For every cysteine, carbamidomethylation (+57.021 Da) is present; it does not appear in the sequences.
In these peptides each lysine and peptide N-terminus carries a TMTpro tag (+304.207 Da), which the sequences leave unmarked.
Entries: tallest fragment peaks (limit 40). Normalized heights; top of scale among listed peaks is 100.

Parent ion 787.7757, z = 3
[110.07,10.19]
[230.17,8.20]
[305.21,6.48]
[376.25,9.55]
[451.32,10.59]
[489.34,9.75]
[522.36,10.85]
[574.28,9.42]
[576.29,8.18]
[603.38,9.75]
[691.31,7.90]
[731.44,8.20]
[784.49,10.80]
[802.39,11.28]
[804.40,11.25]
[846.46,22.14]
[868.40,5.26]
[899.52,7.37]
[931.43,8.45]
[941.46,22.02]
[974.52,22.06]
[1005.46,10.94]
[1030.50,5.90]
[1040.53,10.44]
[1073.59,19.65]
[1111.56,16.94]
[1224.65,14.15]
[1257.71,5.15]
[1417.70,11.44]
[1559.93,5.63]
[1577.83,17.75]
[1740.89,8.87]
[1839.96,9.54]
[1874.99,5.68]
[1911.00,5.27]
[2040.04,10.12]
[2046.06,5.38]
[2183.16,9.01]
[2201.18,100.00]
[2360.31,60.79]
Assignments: {"y1": 451.32, "y2": 522.36, "y4": 784.49, "y5": 899.52, "y8": 1559.93, "b3": 574.28, "b5": 802.39, "b6": 931.43, "b7": 1030.50, "b9": 1577.83, "b10": 1740.89, "b11": 1839.96, "b12": 1911.00, "whole tag": 305.21}
Peptide call: N[Ammonia-loss]GDLDEVKDYVAK
P(correct): 70%
Could also be: something else, 30%

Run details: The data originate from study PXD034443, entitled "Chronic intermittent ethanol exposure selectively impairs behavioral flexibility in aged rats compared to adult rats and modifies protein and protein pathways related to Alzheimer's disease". The material is from Rattus norvegicus. Sample details: material: hippocampus; time: aged (70 weeks old at start); tmt mix: ethanol gavage and water gavage rats; fraction: 24. Digestion of the proteins employed trypsin. Instrument for these spectra: Q Exactive HF.